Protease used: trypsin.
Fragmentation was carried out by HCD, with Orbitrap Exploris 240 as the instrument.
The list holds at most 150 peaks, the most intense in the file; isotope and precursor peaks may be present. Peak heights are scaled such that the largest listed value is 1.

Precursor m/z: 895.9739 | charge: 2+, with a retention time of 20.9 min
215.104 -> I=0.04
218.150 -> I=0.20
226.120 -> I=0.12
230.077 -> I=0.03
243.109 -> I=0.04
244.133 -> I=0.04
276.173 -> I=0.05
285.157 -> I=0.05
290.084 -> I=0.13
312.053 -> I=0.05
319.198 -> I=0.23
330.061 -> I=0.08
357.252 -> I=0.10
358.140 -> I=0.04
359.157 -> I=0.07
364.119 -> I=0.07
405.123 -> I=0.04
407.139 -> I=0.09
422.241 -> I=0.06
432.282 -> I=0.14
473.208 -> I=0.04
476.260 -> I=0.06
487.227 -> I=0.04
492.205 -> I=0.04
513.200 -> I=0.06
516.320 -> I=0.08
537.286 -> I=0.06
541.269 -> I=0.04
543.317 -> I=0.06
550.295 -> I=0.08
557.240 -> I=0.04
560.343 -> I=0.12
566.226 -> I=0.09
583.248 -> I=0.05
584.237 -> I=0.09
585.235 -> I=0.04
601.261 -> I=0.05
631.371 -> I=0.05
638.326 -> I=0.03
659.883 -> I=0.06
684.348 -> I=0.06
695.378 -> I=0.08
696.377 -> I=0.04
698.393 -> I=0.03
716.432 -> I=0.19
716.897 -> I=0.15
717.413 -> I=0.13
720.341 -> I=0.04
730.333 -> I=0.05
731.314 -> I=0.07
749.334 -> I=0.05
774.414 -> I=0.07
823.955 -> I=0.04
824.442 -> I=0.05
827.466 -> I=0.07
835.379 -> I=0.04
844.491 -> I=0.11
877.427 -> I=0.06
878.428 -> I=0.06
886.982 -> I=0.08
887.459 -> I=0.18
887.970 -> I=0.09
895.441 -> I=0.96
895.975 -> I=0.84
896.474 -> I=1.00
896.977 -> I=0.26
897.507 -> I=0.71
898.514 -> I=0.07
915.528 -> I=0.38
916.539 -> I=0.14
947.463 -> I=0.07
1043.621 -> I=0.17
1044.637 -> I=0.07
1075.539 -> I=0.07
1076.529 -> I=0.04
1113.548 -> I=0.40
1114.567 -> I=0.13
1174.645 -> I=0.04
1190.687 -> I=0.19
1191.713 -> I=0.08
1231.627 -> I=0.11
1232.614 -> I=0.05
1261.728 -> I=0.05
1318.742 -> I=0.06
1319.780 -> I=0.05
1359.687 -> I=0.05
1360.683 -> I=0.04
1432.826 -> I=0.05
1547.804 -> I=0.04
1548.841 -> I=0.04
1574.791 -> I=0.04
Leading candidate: GSVDNGAFKAQGVQLTAK (prob. 0.99)
Modifications: none
Formula: C77H127N23O26
Mass error: +0.6 ppm
Share of listed intensity explained: 57%
Cleavages seen: 14 of 17
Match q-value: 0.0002
Order not fixed by the main ion series: G1-S2, G12-V13, A17-K18
Interpreted peaks: 896.474 precursor++ iso1, 895.975 precursor++, 915.528 y9, 896.977 precursor++ iso2, 319.198 y3, 218.150 y2, 1190.687 y11, 716.432 y7, 887.459 precursor-NH3++, 1043.621 y10, 716.897 y14++, 432.282 y4, 916.539 y9 iso1, 226.120 b3-H2O, 560.343 y5, 1231.627 b13, 844.491 y8, 584.237 b7-NH3, 886.982 precursor-H2O++, 947.463 b10, 731.314 b8-NH3, 774.414 y15++, 827.466 y8-NH3, 1075.539 b11, 359.157 b4, 659.883 y13++, 513.200 b6-NH3, 543.317 y5-NH3, 1318.742 y13, 285.157 int(QGV), 1359.687 b14, 631.371 y12++, 583.248 b7-H2O, 276.173 int(FK), 1261.728 y12, 601.261 b7, 243.109 int(NGA), 244.133 b3, 215.104 int(VD), 358.140 int(DNGA), 1547.804 y15, 473.208 b5, 823.955 y16++, 1360.683 b14 iso1, 585.235 b7-NH3 iso1, 230.077 int(DN)